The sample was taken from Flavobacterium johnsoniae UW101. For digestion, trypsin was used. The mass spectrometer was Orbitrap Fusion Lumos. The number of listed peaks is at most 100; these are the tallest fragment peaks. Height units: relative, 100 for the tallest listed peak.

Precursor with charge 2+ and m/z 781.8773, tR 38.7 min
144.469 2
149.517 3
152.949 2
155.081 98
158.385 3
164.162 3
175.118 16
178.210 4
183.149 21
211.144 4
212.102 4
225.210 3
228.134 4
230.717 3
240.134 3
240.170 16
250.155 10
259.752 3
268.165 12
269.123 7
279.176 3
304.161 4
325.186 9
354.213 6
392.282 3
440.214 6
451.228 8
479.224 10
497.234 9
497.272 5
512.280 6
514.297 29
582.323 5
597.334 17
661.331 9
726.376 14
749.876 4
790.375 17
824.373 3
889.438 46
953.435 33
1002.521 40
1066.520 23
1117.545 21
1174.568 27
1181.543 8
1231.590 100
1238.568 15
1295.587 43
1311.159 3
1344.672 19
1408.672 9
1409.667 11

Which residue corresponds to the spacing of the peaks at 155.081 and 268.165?
The step is 113.084; leucine or isoleucine (L/I) has residue mass 113.084 and matches it.

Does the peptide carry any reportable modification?
Yes. The peptide carries the following: oxidation on M10.

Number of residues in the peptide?
Peptide length = 14 residues.

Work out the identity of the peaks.
1231.590 y11-CH4SO+, 155.081 b2+, 889.438 y7-CH4SO+, 1295.587 y11+, 1002.521 y8-CH4SO+, 953.435 y7+, 514.297 y4+, 1174.568 y10-CH4SO+, 1066.520 y8+, 1117.545 y9-CH4SO+, 183.149 int. PI-CO, 1344.672 y12-CH4SO+, 790.375 y6+, 597.334 y5-CH4SO+, 240.170 a3+, 175.118 y1+, 1238.568 y10+, 726.376 y6-CH4SO+, 268.165 b3+, 1409.667 y12+ isotope, 250.155 b3-H2O+, 479.224 b6-H2O+, 1408.672 y12+, 497.234 b6+, 661.331 y5+, 325.186 b4+, 1181.543 y9+, 440.214 int. PIGGD, 497.272 y4-NH3+, 749.876 p-CH4SO++, 228.134 int. IGG, 211.144 int. PI, 304.161 y2+

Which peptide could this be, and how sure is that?
GPIGGDLYEM(+15.99)PLER [99%]

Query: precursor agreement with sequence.
Compared with the calculated m/z (781.8796), the error amounts to -2.9 ppm.

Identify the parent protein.
ATP synthase subunit alpha (atpA, A5FL34), residues 120 to 133.